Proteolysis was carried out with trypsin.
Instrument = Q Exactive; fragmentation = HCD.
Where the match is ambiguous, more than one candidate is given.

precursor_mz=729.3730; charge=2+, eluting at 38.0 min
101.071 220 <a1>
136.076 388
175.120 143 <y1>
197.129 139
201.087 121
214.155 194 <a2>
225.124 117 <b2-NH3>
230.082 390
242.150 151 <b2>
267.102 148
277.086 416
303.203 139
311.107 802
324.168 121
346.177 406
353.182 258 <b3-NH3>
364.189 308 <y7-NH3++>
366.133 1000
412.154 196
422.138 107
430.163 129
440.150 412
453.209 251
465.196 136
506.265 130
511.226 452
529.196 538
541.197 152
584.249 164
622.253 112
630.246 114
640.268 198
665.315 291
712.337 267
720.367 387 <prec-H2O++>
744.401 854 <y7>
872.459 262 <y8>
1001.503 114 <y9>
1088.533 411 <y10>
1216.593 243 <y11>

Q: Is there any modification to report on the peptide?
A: No modification to report.

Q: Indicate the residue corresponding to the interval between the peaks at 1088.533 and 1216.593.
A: The observed gap, 128.060, agrees with the residue mass of glutamine (Q), 128.059.

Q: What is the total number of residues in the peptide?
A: Residues: 13.

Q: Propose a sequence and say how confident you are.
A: QLQSEQPQTATAR
Confidence: confident